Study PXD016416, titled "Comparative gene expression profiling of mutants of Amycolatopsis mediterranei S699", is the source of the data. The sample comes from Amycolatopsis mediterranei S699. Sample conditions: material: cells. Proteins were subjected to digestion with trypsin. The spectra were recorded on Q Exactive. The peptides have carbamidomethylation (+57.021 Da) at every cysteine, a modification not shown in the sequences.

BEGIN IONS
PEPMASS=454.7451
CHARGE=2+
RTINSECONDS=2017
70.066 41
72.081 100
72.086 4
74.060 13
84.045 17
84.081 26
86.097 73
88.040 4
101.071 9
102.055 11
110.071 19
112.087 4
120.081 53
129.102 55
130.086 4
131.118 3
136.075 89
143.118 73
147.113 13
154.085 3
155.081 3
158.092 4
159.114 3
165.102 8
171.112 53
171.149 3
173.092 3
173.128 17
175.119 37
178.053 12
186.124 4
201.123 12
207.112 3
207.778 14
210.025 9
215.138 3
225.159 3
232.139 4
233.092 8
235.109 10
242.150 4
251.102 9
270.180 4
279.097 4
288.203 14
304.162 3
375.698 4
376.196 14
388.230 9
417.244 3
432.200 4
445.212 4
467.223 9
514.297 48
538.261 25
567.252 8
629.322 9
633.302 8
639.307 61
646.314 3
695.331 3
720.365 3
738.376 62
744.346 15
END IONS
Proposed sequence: AVVTAYER, firm
Molecular formula: C40H65N11O13; Mass error: -0.8 ppm; Backbone bonds with an ion: 6 of 7; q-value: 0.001; Protein's organism: Amycolatopsis mediterranei; Precursor neutral mass: 907.476 Da
Interpreted peaks:
immonium V: 72.081
immonium T: 74.060
immonium E-H2O: 84.045
immonium E: 102.055
immonium R-NH3: 112.087
immonium Y: 136.075
a2: 143.118
internal-TA-H2O: 155.081
y1-NH3: 158.092
b2: 171.112
internal-TA: 173.092
internal-VT-CO: 173.128
y1: 175.119
internal-VT: 201.123
internal-AY-CO: 207.112
internal-AY: 235.109
b3: 270.180
y2: 304.162
y3: 467.223
y4: 538.261
y5: 639.307
y6-H2O: 720.365
y6: 738.376